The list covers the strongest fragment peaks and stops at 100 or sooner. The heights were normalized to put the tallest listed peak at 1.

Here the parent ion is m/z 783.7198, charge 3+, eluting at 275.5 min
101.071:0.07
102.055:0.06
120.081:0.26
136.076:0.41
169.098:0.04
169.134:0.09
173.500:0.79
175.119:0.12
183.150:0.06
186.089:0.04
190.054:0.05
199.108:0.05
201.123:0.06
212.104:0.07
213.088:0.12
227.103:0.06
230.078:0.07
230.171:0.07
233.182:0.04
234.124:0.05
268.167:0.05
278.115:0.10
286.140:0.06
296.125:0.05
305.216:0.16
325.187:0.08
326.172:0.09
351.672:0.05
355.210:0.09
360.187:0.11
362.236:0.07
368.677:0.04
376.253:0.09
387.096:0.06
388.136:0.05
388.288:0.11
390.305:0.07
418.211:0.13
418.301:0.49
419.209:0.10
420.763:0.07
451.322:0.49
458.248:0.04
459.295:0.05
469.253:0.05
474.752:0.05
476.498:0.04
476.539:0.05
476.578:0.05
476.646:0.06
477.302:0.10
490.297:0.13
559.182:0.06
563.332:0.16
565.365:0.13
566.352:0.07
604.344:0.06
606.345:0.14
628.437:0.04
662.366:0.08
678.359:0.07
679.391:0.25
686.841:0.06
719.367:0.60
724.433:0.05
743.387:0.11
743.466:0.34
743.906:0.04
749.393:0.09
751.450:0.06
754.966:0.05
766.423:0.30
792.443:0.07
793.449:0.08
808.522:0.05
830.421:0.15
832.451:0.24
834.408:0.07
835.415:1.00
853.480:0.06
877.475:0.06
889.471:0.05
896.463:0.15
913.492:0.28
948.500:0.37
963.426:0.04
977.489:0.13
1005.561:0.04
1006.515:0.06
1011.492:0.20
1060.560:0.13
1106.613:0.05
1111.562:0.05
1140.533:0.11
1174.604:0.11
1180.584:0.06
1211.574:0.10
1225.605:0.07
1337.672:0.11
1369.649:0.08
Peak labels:
* 102.055 = Imm-E
* 120.081 = Imm-F
* 136.076 = Imm-Y
* 175.119 = y1
* 305.216 = whole tag
* 325.187 = internal PLN
* 355.210 = y3-CH4SO
* 376.253 = b1
* 419.209 = y3
* 459.295 = b2-H2O
* 469.253 = y4-CH4SO
* 477.302 = b2
* 606.345 = b3
* 679.391 = y6-CH4SO
* 743.387 = y6
* 766.423 = y7-CH4SO
* 830.421 = y7
* 835.415 = b5
* 913.492 = y8-CH4SO
* 948.500 = b6
* 977.489 = y8
* 1060.560 = y9-CH4SO
* 1111.562 = b7
* 1174.604 = y10-CH4SO
* 1225.605 = b8
* 1337.672 = y11-CH4SO
Call: (tmtpro)-ATENDIYNFFSPLNPM(ox)R
Conf.: very high
Chemical formula: C99[13C]7H158N24[15N]2O32S
Theoretical neutral mass: 2348.1432 Da
Mass error: -2.4 ppm
Explained intensity: 38%
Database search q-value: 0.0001
Source protein: Heterogeneous nuclear ribonucleoprotein H2 (Hnrnph2, P70333)
Position in protein: 300-316
Measured neutral mass: 2348.138 Da

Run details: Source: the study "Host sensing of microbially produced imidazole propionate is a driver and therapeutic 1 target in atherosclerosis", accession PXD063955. Biological source: Mus musculus. Digestion: trypsin. The spectra come from Orbitrap Fusion, and fragmentation was by HCD.